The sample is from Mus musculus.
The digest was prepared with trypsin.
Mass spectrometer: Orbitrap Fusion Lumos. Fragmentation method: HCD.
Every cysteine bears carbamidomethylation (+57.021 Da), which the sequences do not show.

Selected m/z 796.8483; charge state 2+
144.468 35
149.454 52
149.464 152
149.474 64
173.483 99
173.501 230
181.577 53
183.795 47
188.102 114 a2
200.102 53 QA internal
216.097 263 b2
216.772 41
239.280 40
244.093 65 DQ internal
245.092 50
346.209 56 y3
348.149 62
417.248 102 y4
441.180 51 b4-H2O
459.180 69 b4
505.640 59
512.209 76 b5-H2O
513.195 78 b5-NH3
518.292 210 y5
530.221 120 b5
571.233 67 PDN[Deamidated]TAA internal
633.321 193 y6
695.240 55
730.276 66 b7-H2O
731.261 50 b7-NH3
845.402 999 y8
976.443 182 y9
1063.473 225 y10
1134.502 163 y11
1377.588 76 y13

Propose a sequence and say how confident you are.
{"NTDQASMPDN[Deamidated]TAAQK": "very strong, 99%"}

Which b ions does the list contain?
b2, b4 and b5.

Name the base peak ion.
m/z 845.402 = y8; the last 8 residues (PDNTAAQK), charge 1+.

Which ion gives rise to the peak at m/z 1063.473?
The ion y10 gives the peak at m/z 1063.473; it corresponds to the last 10 residues (SMPDNTAAQK), charge 1+.

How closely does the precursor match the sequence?
By calculation the m/z is 796.8465, which means an error of +2.3 ppm.